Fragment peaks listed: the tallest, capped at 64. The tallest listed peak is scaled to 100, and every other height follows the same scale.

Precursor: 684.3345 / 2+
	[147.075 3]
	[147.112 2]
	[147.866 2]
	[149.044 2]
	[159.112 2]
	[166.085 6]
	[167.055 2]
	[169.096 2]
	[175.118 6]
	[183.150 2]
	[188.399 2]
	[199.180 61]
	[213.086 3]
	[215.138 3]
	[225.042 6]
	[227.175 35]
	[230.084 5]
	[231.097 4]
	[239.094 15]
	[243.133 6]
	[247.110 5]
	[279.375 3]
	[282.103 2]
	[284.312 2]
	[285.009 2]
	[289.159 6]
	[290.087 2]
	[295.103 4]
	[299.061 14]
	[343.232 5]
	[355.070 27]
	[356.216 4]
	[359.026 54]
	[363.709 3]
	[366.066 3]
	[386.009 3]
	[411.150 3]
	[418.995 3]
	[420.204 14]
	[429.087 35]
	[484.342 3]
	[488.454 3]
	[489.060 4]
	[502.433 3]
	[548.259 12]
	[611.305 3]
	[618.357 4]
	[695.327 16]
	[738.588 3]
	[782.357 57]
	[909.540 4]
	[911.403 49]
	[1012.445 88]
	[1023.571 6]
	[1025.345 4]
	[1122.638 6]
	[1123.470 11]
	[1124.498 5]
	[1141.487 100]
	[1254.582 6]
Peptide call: LLETESFQMNR
Est. probability: 0.99
Mods: none | Formula: C58H94N16O20S | Precursor mass error: -0.5 ppm | Intensity explained: 64% | Bond coverage: 10 of 10 | Precursor neutral mass: 1366.654 Da | Order taken from the database: none
Marked peaks:
- 175.118: y1
- 199.180: a2
- 213.086: int ET-H2O
- 215.138: int LE-CO
- 227.175: b2
- 231.097: int ET
- 243.133: int LE
- 289.159: y2
- 356.216: b3
- 420.204: y3
- 548.259: y4
- 695.327: y5
- 782.357: y6
- 911.403: y7
- 1012.445: y8
- 1123.470: y9-H2O
- 1141.487: y9
- 1254.582: y10

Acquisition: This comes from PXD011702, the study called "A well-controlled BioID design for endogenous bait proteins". Organism: Homo sapiens. Sample details: strain: HCT116; material: cells; treatment: doxorubicin and biotin; dose: doxorubicin 1 µM; biotin 50 µM; time: 24 h; medium: McCoy's 5A with dialyzed FBS; extract: streptavidin enrichment of biotinylated proteins. Protein digestion was performed with trypsin. What were the spectra measured on? Q Exactive. Note that fragments of known charge are reported as if singly charged.